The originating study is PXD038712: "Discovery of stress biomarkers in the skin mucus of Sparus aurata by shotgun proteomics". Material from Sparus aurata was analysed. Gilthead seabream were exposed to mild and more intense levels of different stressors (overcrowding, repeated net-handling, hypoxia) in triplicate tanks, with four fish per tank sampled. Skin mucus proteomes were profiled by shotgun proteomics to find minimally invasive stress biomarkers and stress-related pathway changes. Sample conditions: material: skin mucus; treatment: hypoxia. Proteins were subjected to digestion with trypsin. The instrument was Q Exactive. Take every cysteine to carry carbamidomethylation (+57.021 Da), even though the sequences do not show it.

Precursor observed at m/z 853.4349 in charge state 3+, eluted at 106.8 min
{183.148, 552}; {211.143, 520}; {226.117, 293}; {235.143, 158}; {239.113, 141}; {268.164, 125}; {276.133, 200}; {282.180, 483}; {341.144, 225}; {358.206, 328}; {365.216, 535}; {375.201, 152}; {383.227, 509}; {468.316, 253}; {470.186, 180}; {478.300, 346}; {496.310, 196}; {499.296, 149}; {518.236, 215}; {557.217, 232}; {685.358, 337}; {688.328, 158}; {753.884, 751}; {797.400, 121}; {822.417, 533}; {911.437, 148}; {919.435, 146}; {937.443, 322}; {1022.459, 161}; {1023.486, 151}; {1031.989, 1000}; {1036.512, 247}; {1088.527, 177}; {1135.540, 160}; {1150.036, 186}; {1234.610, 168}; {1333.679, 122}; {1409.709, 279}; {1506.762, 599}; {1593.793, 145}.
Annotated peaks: 499.30 = y5, 685.36 = y7, 822.42 = y8, 937.44 = y9, 1036.51 = y10, 1506.76 = y14, 753.88 = y14++, 1593.79 = y15, 797.40 = y15++, 919.44 = y17++, 1031.99 = y19++, 1088.53 = y20++, 211.14 = b2, 282.18 = b3, 383.23 = b4, 496.31 = b5, 365.22 = b4-H2O, 478.30 = b5-H2O, 183.15 = a2, 468.32 = a5, 226.12 = internal PQ, 268.16 = internal GPI, 341.14 = internal PQD, 470.19 = internal PQDE, 557.22 = internal PQDES
Possible sequences:
#1 PLATLPQDESPPYLVDHGEGGPIR (prob. 99%)
Mods: none; Monoisotopic mass: 2557.2813 Da; Precursor mass error: +0.6 ppm; Intensity explained: 77%; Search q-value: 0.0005; From protein: SEC24 homolog C, COPII coat complex component (sec24c, A0A671WJJ9); Taxon: Sparus aurata; Observed mass: 2557.283 Da